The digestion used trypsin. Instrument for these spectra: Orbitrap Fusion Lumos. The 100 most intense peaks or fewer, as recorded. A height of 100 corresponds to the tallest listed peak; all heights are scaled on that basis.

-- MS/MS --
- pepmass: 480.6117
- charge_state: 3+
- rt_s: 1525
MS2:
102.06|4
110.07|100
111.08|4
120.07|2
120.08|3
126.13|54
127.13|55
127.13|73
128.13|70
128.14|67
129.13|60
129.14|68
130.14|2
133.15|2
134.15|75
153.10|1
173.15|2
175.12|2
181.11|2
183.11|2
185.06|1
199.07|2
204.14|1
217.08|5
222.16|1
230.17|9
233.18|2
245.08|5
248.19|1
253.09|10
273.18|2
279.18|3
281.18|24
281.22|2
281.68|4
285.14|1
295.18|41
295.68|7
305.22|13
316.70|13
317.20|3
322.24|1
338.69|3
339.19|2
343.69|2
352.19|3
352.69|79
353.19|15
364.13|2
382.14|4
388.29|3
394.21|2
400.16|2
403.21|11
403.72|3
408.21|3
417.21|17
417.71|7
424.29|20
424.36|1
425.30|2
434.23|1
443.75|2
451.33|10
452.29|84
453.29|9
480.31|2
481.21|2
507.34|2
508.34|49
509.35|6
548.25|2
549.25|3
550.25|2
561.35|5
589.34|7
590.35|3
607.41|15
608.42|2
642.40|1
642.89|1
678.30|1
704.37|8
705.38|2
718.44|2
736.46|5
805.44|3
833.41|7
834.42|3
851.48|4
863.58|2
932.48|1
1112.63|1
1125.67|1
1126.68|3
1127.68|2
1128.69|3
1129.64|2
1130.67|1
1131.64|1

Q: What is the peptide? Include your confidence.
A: (+304.21)-FHDEVGK(+304.21) (prob. 99%)

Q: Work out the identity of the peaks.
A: imm(E) = 102.06, imm(H) = 110.07, imm(H) M+1 = 111.08, imm(F) = 120.08, reporter ion = 126.13, reporter ion = 127.13, reporter ion = 127.13, reporter ion = 128.13, reporter ion = 128.14, reporter ion = 129.13, reporter ion = 129.14, reporter ion = 130.14, reporter ion = 133.15, reporter ion = 134.15, internal-DE-CO = 217.08, internal-DE = 245.08, internal-HD = 253.09, b2 2+ = 295.18, b2 2+ M+1 = 295.68, whole tag = 305.22, b3-H2O 2+ = 343.69, b3 2+ = 352.69, b3 2+ M+1 = 353.19, internal-HDE-H2O = 364.13, internal-HDE = 382.14, b4-H2O 2+ = 408.21, b4 2+ = 417.21, b4 2+ M+1 = 417.71, a1 = 424.29, a1 M+1 = 425.30, b1 = 452.29, b1 M+1 = 453.29, internal-HDEV = 481.21, y2 = 508.34, y2 M+1 = 509.35, a2 = 561.35, b2 = 589.34, y3 = 607.41, y3 M+1 = 608.42, b3 = 704.37, b3 M+1 = 705.38, y4-H2O = 718.44, y4 = 736.46, b4 = 833.41, y5 = 851.48, b5 = 932.48

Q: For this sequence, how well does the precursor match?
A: m/z (calc) = 480.6095; error = +4.7 ppm.

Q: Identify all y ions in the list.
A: y2, y3, y4 and y5.